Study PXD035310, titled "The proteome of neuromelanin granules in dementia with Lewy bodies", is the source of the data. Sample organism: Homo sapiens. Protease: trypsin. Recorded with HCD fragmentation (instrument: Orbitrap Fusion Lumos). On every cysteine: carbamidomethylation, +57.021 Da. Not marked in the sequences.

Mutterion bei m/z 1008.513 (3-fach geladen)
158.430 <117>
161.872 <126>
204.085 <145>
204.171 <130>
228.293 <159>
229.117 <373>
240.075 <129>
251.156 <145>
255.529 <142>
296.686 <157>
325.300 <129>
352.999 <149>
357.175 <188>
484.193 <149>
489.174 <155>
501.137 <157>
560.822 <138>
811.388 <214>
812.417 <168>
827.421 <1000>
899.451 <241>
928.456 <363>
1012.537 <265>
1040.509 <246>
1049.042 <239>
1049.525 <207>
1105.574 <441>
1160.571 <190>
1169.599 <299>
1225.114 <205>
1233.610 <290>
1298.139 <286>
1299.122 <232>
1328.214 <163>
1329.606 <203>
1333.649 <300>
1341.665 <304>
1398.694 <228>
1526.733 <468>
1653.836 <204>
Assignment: VELSEQQLQLW[Oxidation]PSDVDKLSPTDNLPR (prob. 40%)
Measured neutral mass: 3022.517 Da
Annotated peaks:
812.417 → y7
899.451 → y8 +S
1012.537 → y9 +L
1653.836 → y15
827.421 → y15^2
928.456 → y16^2 +W[Oxidation]
1105.574 → y19^2 +LQL
1169.599 → y20^2 +Q
1298.139 → y22^2 +EQ
1341.665 → y23^2 +S
229.117 → b2 +VE
1040.509 → y18-NH3^2
1225.114 → y21-NH3^2